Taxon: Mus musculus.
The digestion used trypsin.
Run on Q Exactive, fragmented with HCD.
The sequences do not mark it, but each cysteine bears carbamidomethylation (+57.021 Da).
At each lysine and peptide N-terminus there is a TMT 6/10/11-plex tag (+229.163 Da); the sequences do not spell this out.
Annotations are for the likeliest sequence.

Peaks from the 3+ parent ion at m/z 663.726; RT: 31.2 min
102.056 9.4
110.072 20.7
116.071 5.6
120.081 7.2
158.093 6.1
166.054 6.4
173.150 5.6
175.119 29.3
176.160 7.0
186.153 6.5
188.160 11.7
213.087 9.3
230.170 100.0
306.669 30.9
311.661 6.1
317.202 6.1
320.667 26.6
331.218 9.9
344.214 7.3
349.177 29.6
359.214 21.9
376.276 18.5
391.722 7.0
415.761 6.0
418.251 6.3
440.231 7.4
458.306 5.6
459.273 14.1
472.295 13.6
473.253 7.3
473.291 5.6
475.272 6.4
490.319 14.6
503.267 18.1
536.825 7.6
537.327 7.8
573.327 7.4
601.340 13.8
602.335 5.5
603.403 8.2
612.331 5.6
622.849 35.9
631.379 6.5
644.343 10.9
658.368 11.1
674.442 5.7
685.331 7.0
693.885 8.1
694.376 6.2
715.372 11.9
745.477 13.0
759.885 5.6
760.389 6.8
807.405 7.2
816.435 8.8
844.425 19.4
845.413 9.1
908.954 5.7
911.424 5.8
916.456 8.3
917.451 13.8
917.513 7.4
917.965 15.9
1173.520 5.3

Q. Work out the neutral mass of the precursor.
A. Multiplying (m/z − 1.00728) by 3 gives a neutral mass of 1988.156 Da.

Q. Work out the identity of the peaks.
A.
| m/z | ion |
|---|---|
| 102.056 | immonium E |
| 230.170 | intact tag |
| 344.214 | b(1) |
| 376.276 | y(1) |
| 415.761 | b(3)++ |
| 473.253 | b(2) |
| 473.291 | y(2)-NH3 |
| 490.319 | y(2) |
| 536.825 | b(5)++ |
| 537.327 | b(5)++ iso1 |
| 603.403 | y(3) |
| 622.849 | b(7)++ |
| 658.368 | b(8)++ |
| 674.442 | y(4) |
| 693.885 | b(9)++ |
| 745.477 | y(5) |

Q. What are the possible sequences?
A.
1. NEKLEGDAALNK: 99%

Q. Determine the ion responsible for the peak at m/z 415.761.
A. Ion b(3)++ is the peak at m/z 415.761: the first 3 residues (NEK), charge 2+.